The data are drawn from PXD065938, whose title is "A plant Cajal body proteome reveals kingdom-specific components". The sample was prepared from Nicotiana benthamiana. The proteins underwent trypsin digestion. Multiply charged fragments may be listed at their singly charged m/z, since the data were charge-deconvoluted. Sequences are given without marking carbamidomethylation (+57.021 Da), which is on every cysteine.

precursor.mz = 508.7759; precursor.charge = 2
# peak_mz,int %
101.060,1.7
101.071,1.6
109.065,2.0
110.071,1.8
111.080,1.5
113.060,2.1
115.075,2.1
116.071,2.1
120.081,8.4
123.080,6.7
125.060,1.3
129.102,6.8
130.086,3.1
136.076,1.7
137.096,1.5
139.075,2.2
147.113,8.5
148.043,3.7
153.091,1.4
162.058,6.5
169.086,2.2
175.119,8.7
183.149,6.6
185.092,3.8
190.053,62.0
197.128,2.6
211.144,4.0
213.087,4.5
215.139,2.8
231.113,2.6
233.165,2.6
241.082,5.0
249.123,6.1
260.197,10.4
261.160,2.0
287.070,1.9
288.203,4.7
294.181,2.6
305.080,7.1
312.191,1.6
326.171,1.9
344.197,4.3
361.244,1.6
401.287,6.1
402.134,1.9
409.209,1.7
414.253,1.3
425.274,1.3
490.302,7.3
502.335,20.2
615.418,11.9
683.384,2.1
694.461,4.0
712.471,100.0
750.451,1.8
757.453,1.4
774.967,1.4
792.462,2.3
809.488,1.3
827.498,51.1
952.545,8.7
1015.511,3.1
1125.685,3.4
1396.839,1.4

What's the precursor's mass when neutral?
1015.537 Da, obtained as 2 × (m/z − 1.00728).

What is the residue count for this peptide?
The peptide has 8 residues.

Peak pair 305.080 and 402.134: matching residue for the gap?
Difference 97.054, in line with proline (P) (residue mass 97.053).

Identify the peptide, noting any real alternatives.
{"[Acetyl]-M[Oxidation]DPLTLLR": 0.99}

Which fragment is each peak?
162.06: a1+
175.12: y1+
183.15: internal PL-CO
185.09: internal DP-CO
190.05: b1+
197.13: internal LT-H2O
211.14: internal PL
213.09: internal DP
215.14: internal LT
241.08: b2-CH4SO+
287.07: b2-H2O+
288.20: y2+
294.18: internal PLT-H2O
305.08: b2+
312.19: internal PLT
326.17: internal DPL
401.29: y3+
402.13: b3+
414.25: y7++
425.27: internal PLTL
502.34: y4+
615.42: y5+
694.46: y6-H2O+
712.47: y6+
809.49: y7-H2O+
827.50: y7+

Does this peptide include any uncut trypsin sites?
None.